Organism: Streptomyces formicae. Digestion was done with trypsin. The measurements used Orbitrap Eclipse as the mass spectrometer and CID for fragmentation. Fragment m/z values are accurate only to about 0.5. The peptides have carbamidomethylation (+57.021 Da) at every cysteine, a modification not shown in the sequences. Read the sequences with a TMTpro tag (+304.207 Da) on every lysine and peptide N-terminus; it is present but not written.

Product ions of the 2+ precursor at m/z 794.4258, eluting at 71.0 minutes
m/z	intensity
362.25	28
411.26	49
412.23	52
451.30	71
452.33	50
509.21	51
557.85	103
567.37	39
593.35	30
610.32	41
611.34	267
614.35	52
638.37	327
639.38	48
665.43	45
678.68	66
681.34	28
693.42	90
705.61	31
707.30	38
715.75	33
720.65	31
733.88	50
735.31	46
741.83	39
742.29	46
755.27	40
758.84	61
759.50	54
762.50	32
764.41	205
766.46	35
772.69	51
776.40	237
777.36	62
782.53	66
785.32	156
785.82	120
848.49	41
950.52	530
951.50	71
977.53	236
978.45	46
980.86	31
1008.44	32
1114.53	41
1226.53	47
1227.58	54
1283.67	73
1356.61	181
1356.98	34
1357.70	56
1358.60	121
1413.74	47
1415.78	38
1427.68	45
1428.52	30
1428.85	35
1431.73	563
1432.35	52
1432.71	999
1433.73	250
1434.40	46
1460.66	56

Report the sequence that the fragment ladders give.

The uncharged mass of the precursor at m/z 794.4258 (2+) is 1586.837 Da.

b series, N-terminal residue first, counted from a proton (1.007):
b1 362.25: +361.24 = G with the terminal +304.21
b2 509.21: +146.96 = F
b3 638.37: +129.16 = E
b4 735.31: +96.94 = P
b5 848.49: +113.18 = L/I
b6 977.53: +129.04 = E
b7 1114.53: +137.00 = H
b8 1227.58: +113.05 = L/I
b9 1356.61: +129.03 = E
b10 1413.74: +57.13 = G
From the final b ion to the whole peptide (MH+ minus water): 156.09 = R

The matched peptide is GFEPLEHLEGR, calculated mass 1586.838 Da. The ladders do not distinguish L from I.

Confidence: 0.99
Fragment ions: y5 at 611.34, y8 at 950.52, b1 at 362.25, b2 at 509.21, b3 at 638.37, b4 at 735.31, b5 at 848.49, b6 at 977.53, b7 at 1114.53, b7++ at 557.85, b8 at 1227.58, b9 at 1356.61, b10 at 1413.74, y5-H2O at 593.35, a3 at 610.32, precursor-H2O++ at 785.32, b3 isotope at 639.38, y8 isotope at 951.50, b6 isotope at 978.45